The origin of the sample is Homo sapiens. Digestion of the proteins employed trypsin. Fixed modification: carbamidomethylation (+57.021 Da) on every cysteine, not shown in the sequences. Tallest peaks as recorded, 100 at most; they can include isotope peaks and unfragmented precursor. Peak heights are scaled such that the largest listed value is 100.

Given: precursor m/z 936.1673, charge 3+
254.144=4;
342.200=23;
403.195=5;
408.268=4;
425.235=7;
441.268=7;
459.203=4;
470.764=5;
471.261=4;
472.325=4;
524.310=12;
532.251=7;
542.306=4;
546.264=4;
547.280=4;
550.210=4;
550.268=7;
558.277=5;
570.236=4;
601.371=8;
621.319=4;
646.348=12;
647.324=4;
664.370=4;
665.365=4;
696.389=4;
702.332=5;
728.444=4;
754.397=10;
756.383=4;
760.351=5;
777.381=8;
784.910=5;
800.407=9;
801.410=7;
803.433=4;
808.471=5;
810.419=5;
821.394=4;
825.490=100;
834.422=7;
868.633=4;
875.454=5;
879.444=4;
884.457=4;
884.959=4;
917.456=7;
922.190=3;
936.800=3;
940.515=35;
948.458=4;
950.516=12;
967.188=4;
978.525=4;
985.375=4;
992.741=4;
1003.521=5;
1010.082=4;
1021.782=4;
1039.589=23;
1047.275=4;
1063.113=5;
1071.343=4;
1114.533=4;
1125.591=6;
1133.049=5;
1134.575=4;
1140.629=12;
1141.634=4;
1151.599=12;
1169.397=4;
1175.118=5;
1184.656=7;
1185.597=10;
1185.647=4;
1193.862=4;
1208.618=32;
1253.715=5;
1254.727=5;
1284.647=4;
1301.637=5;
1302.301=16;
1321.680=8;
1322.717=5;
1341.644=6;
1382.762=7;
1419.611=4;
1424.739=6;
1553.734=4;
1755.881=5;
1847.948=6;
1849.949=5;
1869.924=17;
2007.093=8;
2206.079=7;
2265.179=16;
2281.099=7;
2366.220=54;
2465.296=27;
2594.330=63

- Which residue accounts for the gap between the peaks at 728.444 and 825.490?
  A gap of 97.046 fits proline (P), residue mass 97.053.

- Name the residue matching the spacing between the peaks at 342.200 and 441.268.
  Observed 99.068, residue mass 99.068, matched to valine (V).

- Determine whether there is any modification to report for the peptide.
  No, nothing to report.

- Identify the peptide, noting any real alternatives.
  - VLEVTEEFGVHLAELTVDPQGALAIR (99%)

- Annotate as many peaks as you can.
  m/z 825.490: y8
m/z 2594.330: y24
m/z 2366.220: y22
m/z 940.515: y9
m/z 2465.296: y23
m/z 342.200: b3
m/z 1039.589: y10
m/z 2265.179: y21
m/z 1140.629: y11
m/z 524.310: b5-H2O
m/z 800.407: b7
m/z 2007.093: y19
m/z 1382.762: y13
m/z 441.268: b4
m/z 801.410: b7 iso1
m/z 1424.739: b13
m/z 470.764: y9^2
m/z 808.471: y8-NH3
m/z 1253.715: y12
m/z 875.454: b16-H2O^2
m/z 1254.727: y12 iso1
m/z 728.444: y7
m/z 884.457: b16^2
m/z 472.325: y4
m/z 884.959: b16^2 iso1
m/z 1141.634: y11 iso1
m/z 459.203: internal EVTE

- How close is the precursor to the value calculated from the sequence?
  m/z calculated: 936.1710. Resulting error: -4.0 ppm.

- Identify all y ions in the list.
  y4, y7, y8, y9, y10, y11, y12, y13, y19, y21, y22, y23 and y24.

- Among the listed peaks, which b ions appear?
  b3, b4, b7, b13 and b16.